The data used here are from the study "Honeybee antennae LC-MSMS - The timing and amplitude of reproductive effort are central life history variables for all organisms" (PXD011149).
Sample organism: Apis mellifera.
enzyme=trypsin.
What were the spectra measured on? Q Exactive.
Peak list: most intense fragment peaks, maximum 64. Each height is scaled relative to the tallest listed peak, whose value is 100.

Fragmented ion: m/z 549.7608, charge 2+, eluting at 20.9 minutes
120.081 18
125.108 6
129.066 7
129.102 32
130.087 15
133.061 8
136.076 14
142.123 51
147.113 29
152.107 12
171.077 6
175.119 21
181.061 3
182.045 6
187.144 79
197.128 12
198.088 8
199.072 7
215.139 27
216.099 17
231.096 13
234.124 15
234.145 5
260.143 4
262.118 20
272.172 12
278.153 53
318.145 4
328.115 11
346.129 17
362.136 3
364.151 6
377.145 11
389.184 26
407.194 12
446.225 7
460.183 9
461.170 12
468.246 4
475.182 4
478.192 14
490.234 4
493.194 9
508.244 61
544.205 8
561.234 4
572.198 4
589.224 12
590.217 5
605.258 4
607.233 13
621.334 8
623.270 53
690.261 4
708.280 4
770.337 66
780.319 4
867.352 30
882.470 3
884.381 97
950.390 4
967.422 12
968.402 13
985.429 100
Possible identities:
1. ITNFDTEMK, 99%
Modified residues: none; Mass error: +0.7 ppm; Intensity explained: 74%; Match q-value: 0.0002; Protein: Uncharacterized protein LOC725439 (LOC725439, A0A7M7IGK5); Observed mass: 1097.507 Da; Residues the ladder does not order: none
What each peak is: 120.081: imm. F, 129.102: y1-H2O+, 130.087: y1-NH3+, 147.113: y1+, 187.144: a2+, 197.128: b2-H2O+, 198.088: int(TN-H2O), 215.139: b2+, 216.099: int(TN), 231.096: int(TE), 234.124: int(NF-CO), 260.143: y2-H2O+, 262.118: int(NF), 278.153: y2+, 362.136: int(TEM), 364.151: int(FDT), 377.145: int(NFD), 389.184: y3-H2O+, 407.194: y3+, 478.192: int(TNFD), 490.234: y4-H2O+, 493.194: int(FDTE), 508.244: y4+, 605.258: y5-H2O+, 623.270: y5+, 770.337: y6+, 867.352: y7-NH3+, 884.381: y7+, 967.422: y8-H2O+, 968.402: y8-NH3+, 985.429: y8+